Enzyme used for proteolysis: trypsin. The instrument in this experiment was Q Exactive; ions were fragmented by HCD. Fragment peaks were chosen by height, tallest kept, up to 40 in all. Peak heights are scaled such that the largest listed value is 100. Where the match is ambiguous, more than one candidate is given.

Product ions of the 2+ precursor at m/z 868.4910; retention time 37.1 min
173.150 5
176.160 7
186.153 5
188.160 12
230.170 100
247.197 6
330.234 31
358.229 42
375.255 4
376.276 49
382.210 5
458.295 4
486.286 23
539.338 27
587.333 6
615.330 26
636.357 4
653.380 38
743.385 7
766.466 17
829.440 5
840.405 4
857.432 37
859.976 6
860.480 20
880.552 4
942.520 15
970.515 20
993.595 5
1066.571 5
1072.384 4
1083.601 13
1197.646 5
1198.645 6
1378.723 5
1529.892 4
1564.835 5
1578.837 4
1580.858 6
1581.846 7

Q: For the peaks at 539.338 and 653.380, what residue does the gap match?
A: A gap of 114.042 fits asparagine (N), residue mass 114.043.

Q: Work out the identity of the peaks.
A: 376.276 is y1 +K(tmt), 539.338 is y2 +Y, 653.380 is y3 +N, 766.466 is y4 +I, 993.595 is y6 +NI, 358.229 is b1 +(tmt)-Q, 486.286 is b2 +Q, 615.330 is b3 +E, 743.385 is b4 +Q, 857.432 is b5 +N, 970.515 is b6 +I, 1083.601 is b7 +I, 1197.646 is b8 +N, 636.357 is y3-17, 840.405 is b5-17, 1066.571 is b7-17, 330.234 is a1, 458.295 is a2, 587.333 is a3, 829.440 is a5, 942.520 is a6, 859.976 is prec-17^2, 230.170 is cleaved tag, 1198.645 is b8 13C

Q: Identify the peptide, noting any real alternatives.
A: (tmt)-QQEQNIINYK(tmt) [firm, 99%]

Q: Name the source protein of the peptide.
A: Alpha-actinin-3 (Actn3, O88990), residues 686 to 695.

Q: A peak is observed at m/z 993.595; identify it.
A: It is y6 at m/z 993.595: the last 6 residues (NIINYK), charge 1+.

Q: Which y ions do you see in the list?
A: y1, y2, y3, y4 and y6.